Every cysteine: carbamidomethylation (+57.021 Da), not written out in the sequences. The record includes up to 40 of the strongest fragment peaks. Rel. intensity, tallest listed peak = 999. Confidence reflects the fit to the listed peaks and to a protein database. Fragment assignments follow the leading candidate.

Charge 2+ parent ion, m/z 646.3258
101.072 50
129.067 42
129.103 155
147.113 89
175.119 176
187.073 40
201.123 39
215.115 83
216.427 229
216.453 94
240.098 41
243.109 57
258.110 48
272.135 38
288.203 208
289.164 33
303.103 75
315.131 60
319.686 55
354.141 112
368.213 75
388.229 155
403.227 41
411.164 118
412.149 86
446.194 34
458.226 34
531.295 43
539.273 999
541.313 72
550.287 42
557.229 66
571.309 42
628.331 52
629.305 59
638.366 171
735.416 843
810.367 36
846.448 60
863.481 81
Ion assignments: no ion series assigned
Candidates: not identified

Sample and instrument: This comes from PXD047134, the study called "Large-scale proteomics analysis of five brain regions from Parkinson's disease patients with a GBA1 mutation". The biological material was derived from Homo sapiens. Sample details: material: brain tissue; clinical group: idiopathic Parkinson's disease. Peptides were generated by digestion with trypsin. Spectra were recorded on Q Exactive HF using HCD fragmentation.